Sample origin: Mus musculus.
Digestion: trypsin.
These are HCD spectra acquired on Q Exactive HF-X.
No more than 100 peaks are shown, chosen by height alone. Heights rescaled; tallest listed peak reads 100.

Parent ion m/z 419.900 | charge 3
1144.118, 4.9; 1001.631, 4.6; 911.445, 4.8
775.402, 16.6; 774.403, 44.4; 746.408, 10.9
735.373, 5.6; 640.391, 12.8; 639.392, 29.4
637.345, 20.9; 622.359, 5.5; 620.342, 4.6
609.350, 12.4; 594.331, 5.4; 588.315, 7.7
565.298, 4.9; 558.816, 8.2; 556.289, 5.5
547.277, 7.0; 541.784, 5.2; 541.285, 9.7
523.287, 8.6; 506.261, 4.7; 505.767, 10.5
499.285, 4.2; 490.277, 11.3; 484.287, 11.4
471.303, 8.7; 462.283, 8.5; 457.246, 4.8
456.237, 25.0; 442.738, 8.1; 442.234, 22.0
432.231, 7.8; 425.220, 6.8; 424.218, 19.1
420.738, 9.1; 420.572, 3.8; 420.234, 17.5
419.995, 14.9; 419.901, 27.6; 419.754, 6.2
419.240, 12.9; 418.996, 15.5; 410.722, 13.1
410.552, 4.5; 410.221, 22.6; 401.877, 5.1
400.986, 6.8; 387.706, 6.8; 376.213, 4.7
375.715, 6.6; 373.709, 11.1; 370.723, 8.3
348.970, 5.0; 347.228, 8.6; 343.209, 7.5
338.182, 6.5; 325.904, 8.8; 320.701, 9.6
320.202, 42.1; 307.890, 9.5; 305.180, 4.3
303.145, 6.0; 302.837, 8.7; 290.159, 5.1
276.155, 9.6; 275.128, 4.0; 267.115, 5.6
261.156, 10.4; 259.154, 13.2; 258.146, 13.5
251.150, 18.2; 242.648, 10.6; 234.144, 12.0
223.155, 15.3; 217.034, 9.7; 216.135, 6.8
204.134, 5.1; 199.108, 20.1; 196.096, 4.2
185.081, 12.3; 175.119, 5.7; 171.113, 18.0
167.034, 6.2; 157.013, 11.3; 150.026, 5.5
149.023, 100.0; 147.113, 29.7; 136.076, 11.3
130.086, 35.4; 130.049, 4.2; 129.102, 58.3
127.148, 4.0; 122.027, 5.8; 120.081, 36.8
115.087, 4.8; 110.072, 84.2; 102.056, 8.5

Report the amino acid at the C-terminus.
Lysine (K)

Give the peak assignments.
110.07 (immonium H), 120.08 (immonium F), 129.10 (y1-H2O), 130.09 (y1-NH3), 136.08 (immonium Y), 147.11 (y1), 216.14 (y2-H2O), 234.14 (y2), 242.65 (y4^2+), 303.15 (b2-NH3), 338.18 (int(HIS)), 347.23 (y3), 387.71 (b6^2+), 419.90 (parent^3+), 420.23 (parent^3+ isotope), 420.57 (parent^3+ 2nd isotope), 456.24 (b7^2+), 462.28 (a4), 484.29 (y4), 490.28 (b4), 556.29 (b9^2+), 609.35 (a5), 637.35 (b5), 746.41 (a6), 774.40 (b6), 775.40 (b6 isotope)

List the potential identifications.
YRGLFHHISK
Confidence: very high
Competing matches: none

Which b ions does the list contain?
b4, b5, b6, b7 and b9.

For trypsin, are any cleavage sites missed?
It contains 1, located after R2.

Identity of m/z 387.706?
The peak at m/z 387.706 comes from b6^2+, that is, the first 6 residues (YRGLFH), charge 2+.

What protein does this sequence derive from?
Malonyl-CoA decarboxylase, mitochondrial (Mlycd, Q99J39), residues 136 to 145.